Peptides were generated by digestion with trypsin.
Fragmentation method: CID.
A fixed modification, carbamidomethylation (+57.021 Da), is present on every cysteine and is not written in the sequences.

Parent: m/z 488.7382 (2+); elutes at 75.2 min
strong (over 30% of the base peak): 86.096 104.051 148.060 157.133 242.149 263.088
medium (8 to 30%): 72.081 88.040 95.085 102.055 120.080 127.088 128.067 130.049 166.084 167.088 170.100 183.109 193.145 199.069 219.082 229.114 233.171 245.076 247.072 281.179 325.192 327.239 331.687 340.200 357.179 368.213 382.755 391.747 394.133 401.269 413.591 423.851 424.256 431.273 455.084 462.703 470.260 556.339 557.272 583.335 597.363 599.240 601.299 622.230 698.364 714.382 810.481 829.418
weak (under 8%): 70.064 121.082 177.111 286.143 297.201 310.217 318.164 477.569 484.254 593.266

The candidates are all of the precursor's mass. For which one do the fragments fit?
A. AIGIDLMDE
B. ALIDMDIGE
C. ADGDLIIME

A, namely AIGIDLMDE.

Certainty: near certain
Labelled peaks: {"86.096": "imm L/I", "88.040": "imm D", "102.055": "imm E", "104.051": "imm M", "130.049": "y1-H2O", "148.060": "y1", "157.133": "a2", "242.149": "b3", "245.076": "y2-H2O", "247.072": "internal MD", "263.088": "y2", "394.133": "y3", "470.260": "b5", "583.335": "b6", "622.230": "y5", "714.382": "b7", "829.418": "b8"}